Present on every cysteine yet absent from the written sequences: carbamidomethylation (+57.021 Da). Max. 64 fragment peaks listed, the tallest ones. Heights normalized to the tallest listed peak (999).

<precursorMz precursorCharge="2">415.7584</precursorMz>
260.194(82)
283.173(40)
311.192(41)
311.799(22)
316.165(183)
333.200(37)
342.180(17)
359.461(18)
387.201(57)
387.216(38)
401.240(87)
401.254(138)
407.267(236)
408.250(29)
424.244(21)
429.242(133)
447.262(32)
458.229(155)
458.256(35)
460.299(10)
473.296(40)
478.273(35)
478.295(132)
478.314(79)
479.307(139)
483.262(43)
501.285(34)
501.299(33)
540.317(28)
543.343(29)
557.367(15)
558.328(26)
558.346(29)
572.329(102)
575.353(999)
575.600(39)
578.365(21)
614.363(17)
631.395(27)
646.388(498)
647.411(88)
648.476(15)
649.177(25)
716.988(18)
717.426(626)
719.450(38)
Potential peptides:
- IAAPAFLK - near certain, 99%
Modified residues: none
Calculated mass: 829.5062 Da
Mass error: -4.7 ppm
Share of listed intensity explained: 62%
Cleavages seen: 6 of 7
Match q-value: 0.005
Neutral mass: 829.502 Da
Matched peaks:
y2: 260.194
PAF internal: 316.165
APAF internal: 387.201
y3: 407.267
y4: 478.295
y5-17: 558.328
y5: 575.353
y6: 646.388
y7: 717.426

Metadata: The sample was obtained from Caulobacter vibrioides NA1000. Sample conditions: strain: NA1000; medium: PYE. Protein cleavage by trypsin. The mass spectrometer used for acquisition was timsTOF Pro.